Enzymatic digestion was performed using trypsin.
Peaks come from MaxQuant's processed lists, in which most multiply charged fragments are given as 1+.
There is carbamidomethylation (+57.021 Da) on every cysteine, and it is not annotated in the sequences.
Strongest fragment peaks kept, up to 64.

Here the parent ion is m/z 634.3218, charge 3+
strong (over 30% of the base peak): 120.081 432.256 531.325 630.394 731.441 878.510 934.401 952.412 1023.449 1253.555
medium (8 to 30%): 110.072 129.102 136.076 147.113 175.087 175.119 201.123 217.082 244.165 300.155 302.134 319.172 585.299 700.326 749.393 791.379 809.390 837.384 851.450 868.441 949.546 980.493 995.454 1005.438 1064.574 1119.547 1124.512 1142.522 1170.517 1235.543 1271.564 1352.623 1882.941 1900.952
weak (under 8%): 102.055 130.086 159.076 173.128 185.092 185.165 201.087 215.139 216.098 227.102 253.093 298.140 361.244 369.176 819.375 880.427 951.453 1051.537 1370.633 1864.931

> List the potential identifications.
1. EALRDDHDAFTVVIGSR - 99%

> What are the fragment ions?
mz,ion
1023.449,b9
952.412,b8
731.441,y7
531.325,y5
1253.555,b11-H2O
630.394,y6
878.510,y8
432.256,y4
934.401,b8-H2O
120.081,imm F
949.546,y9
1170.517,b10
1142.522,a10
1271.564,b11
319.172,y3
175.119,y1
1900.952,p
837.384,b7
110.072,imm H
1005.438,b9-H2O
1352.623,b12-H2O
700.326,b6
1064.574,y10
809.390,a7
585.299,b5
995.454,a9
201.123,internal TV
1370.633,b12
102.055,a1
173.128,internal TV-CO
819.375,b7-H2O
201.087,b2
253.093,internal DH

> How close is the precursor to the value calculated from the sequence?
Against the calculated m/z of 634.3219, the error is -0.2 ppm.